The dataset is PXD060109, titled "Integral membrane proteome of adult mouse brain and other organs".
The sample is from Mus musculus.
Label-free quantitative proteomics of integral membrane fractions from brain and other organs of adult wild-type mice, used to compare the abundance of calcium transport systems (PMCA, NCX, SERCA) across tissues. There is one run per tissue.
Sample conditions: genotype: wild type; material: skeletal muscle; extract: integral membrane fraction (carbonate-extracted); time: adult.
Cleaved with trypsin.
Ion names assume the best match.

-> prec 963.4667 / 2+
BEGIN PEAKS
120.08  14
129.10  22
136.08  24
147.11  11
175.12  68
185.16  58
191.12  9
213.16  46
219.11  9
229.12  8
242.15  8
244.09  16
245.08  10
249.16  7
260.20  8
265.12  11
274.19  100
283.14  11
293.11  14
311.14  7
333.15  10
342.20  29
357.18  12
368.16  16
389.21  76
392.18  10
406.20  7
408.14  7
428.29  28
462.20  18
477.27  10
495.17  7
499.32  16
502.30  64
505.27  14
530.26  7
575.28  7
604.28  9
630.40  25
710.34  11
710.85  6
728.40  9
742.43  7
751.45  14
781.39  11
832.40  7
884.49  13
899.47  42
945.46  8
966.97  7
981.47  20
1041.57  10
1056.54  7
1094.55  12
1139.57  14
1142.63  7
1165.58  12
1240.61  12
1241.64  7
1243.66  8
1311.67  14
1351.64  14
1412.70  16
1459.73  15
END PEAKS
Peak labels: y1 175.12, y2 274.19, y3 389.21, y4 502.30, y5 630.40, y6 781.39, y8 981.47, y9 1094.55, y10 1165.58, y12 1351.64, b2 219.11, b3 333.15, b4 462.20, b5 575.28, b9 945.46, a2 191.12, LD internal 229.12, NE internal 244.09, NEL internal 357.18, Imm-F 120.08
Peptide: AFNELGEALAEC[+47.9847]KLDVR (strong)
Chemical formula: C81H132N22O30S
Theoretical neutral mass: 1924.9200 Da
Neutral mass: 1924.919 Da
Order taken from the database: A1-F2, G6-E7, A10-E11